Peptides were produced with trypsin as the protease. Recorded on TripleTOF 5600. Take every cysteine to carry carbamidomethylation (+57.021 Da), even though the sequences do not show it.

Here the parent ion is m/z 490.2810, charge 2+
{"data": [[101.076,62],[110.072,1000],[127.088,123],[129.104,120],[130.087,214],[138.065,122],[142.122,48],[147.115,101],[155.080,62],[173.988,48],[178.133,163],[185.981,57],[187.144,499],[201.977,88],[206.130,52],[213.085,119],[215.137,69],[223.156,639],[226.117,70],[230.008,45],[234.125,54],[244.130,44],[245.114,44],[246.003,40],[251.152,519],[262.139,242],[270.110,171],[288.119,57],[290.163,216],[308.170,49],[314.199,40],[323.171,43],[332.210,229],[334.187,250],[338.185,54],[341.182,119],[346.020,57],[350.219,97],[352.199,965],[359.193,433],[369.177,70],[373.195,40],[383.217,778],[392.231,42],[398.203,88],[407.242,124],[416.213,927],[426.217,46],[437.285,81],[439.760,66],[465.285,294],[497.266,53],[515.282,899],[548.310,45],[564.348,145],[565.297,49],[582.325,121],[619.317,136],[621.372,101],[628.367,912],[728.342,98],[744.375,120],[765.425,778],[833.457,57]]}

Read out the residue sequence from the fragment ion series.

For precursor m/z 490.2810 and charge 2+: neutral mass 978.547 Da.

y-ion ladder, read starting at the C-terminus, from H2O plus a proton (19.018):
y1 147.115: +128.097 = K
y2 262.139: +115.024 = D
y3 359.193: +97.054 = P
y4 416.213: +57.020 = G
y5 515.282: +99.069 = V
y6 628.367: +113.085 = L/I
y7 765.425: +137.058 = H
Last y ion to whole peptide (MH+): 214.13 = a gap that fits L/I + T (order open)

b series, N-terminal residue first, counted from a proton (1.007):
b2 215.137: +214.130 = a gap that fits L/I + T (order open)
b3 352.199: +137.062 = H
b4 465.285: +113.086 = L/I
b5 564.348: +99.063 = V
b6 621.372: +57.024 = G
b8 833.457: +212.085 = a gap that fits D + P (order open)
The gap from the last b ion to the whole peptide (MH+, less water) is 128.09, which corresponds to K

Reading, N- to C-terminus: <gap 214.130>HLVGPDK (unresolved stretches are given as masses). I and L are not distinguished.

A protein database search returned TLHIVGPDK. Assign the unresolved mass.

214.130 = TL (calculated 214.132)
Whole peptide: calculated 978.550 Da, measured 978.547.

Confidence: 99%
Fragment matches: Imm-H at 110.072; b3 at 352.199; y4 at 416.213; y6 at 628.367; y5 at 515.282; y7²⁺ at 383.217; y7 at 765.425; int LH-CO at 223.156; int LH at 251.152; a2 at 187.144; y3 at 359.193; b4 at 465.285; b3-H2O at 334.187; y2 at 262.139; y1-NH3 at 130.087; int GPD at 270.110; b5 at 564.348; int HIVG at 407.242; int GP-CO at 127.088; y1-H2O at 129.104; y3-H2O at 341.182; y1 at 147.115; b6 at 621.372; int HIV at 350.219; y4-H2O at 398.203; a4 at 437.285; int VGPD at 369.177; b2 at 215.137; y8²⁺ at 439.760; int GP at 155.080; b8 at 833.457; y5-H2O at 497.266; y2-H2O at 244.130; y2-NH3 at 245.114